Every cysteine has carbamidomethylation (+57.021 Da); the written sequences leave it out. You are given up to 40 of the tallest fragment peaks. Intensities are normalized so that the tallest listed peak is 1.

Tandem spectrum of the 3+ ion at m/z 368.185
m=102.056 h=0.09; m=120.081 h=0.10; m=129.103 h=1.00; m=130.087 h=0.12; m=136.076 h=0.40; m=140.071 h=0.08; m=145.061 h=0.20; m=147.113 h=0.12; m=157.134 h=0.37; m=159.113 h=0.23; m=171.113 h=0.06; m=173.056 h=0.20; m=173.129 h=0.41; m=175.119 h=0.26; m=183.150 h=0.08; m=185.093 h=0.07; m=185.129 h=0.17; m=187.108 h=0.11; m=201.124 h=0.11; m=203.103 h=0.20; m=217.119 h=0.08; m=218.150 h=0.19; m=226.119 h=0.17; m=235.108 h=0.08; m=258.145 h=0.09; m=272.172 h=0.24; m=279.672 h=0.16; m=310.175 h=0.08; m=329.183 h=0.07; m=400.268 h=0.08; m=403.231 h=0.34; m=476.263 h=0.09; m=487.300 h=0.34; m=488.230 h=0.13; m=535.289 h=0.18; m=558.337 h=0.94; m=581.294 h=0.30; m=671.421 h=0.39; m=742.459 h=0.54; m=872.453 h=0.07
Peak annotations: immonium E at 102.056 | y1-H2O at 129.103 | y1-NH3 at 130.087 | immonium Y at 136.076 | y1 at 147.113 | y2-NH3 at 201.124 | a2 at 203.103 | y2 at 218.150 | y3-H2O at 329.183 | y5 at 581.294 | y7 at 872.453
Best hit: TEYKAYEAK
Confidence: confident
Competing matches: n/a
PTMs: none
Elemental formula: C50H75N11O17
Monoisotopic mass: 1101.5342 Da
Bond coverage: 4 of 8
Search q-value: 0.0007
From protein: Ribosomal L1 domain-containing protein 1 (Rsl1d1, Q8BVY0)
Organism: Mus musculus
Residues the ladder does not order: T1-E2, Y3-K4, A5-E7

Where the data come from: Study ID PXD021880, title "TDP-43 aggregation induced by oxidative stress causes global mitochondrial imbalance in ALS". This sample is of Mus musculus origin. Digestion enzyme: trypsin. For these measurements the instrument was Q Exactive HF. Peaks come from MaxQuant's processed lists, in which most multiply charged fragments are given as 1+.